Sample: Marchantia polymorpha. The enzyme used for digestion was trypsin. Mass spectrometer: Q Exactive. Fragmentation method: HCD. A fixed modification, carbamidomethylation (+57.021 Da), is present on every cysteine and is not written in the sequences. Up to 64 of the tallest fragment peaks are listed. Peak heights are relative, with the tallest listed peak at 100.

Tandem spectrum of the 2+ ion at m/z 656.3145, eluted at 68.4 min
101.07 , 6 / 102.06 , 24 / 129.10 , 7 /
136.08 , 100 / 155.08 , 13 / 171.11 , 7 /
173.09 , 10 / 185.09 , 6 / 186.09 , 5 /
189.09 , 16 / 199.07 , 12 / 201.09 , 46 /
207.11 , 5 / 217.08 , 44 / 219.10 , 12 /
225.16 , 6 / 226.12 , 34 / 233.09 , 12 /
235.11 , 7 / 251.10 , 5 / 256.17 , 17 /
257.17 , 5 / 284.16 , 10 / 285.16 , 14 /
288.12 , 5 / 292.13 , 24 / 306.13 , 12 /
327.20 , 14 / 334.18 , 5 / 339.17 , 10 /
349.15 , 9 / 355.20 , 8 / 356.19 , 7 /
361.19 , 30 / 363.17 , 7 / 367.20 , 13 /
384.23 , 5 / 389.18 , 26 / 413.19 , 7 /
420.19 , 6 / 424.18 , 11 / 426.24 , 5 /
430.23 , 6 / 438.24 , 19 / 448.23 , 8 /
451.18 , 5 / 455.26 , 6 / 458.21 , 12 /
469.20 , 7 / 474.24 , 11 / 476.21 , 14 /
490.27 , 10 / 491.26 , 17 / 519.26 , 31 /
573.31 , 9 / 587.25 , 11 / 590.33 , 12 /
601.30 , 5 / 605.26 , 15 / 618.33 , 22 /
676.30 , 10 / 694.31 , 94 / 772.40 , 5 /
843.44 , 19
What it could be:
- VAYQGVPGAYSEA: very high, 99%
Formula: C59H86N14O20; Theoretical neutral mass: 1310.6143 Da; Precursor error: +0.1 ppm; Explained intensity: 61%; Bond coverage: 8 of 12; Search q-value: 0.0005; Measured neutral mass: 1310.614 Da; Peptide ends: one end was not made by the enzyme; Order not shown by the fragments: V1-A2, Q4-G5, P7-G8, E12-A13
Peaks accounted for:
ion	m/z
imm(Q)	101.07
imm(E)	102.06
imm(Y)	136.08
b(2)	171.11
y(2)-18	201.09
y(2)	219.10
int PGA	226.12
int QGV	285.16
y(3)-18	288.12
int GAY	292.13
y(3)	306.13
b(3)	334.18
int YQG	349.15
int AYQ	363.17
int PGAY	389.18
int AYQG	420.19
y(4)-18	451.18
y(4)	469.20
int PGAYS	476.21
a(5)	491.26
b(5)	519.26
a(6)	590.33
b(6)-17	601.30
int PGAYSE	605.26
b(6)	618.33
y(7)-18	676.30
y(7)	694.31
b(8)	772.40
b(9)	843.44